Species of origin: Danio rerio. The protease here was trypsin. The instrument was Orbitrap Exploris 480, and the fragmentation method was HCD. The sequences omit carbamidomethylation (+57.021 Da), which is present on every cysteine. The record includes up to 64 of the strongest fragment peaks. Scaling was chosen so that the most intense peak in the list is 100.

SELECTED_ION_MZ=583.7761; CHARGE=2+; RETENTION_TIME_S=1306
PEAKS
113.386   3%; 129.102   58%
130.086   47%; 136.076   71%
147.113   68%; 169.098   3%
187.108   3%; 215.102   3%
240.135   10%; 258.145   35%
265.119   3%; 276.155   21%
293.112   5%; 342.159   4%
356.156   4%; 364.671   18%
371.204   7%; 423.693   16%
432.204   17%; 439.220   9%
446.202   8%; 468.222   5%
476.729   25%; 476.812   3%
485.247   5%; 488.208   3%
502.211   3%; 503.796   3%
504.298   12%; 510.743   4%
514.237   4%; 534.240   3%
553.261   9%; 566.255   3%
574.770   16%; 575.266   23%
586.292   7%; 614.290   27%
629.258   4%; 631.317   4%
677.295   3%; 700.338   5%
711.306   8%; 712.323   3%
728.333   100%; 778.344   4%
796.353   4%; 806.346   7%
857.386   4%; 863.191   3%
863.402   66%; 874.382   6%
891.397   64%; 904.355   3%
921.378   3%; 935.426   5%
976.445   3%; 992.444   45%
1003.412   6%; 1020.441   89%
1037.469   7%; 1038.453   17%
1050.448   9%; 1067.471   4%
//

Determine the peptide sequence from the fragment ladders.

Precursor at m/z 583.7761 and 2+, hence neutral mass 1165.538 Da.

y fragments, read from the C-terminus, starting with one water and one proton (19.018):
y1 147.113: +128.095 = K
y2 276.155: +129.042 = E
y3 439.220: +163.065 = Y
y4 553.261: +114.041 = N
y6 796.353: +243.092 = a mass that would fit D + Q, or E + N, or G + W
y8 1067.471: +271.118 = a mass that would fit D + R
Delta mass, final y ion to intact peptide (MH+): 99.07 = V

b series, read from the N-terminus, starting from a proton (1.007):
b2 215.102: +214.095 = a mass that would fit D + V
b3 371.204: +156.102 = R
b4 485.247: +114.043 = N
b5 614.290: +129.043 = E
b6 728.333: +114.043 = N
b7 891.397: +163.064 = Y
b8 1020.441: +129.044 = E
From the last b ion up to MH+ less water: 128.09 = K

Given the precursor mass, the b ion at 215.102 and the y ion at 1067.471 break bonds that are 115.02 apart: D

The matched peptide reads VDRNENYEK and has a calculated mass of 1165.536 Da.

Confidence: 99%
Annotation: y1-H2O 129.102 | y1-NH3 130.086 | Imm-Y 136.076 | y1 147.113 | a2 187.108 | b2 215.102 | y2-H2O 258.145 | YE-CO internal 265.119 | y2 276.155 | YE internal 293.112 | b6-NH3^2 356.156 | b6^2 364.671 | b3 371.204 | y3 439.220 | b7^2 446.202 | b4-NH3 468.222 | y7^2 476.729 | b4 485.247 | b8-NH3^2 502.211 | RNEN internal 514.237 | y8^2 534.240 | y4 553.261 | prec-H2O^2 574.770 | prec-NH3^2 575.266 | a5 586.292 | b5 614.290 | a6 700.338 | b6-NH3 711.306 | b6 728.333 | y6-H2O 778.344 | y6 796.353 | a7 863.402 | b7 891.397 | y7-NH3 935.426 | a8 992.444 | b8-NH3 1003.412 | b8 1020.441 | y8-NH3 1050.448 | y8 1067.471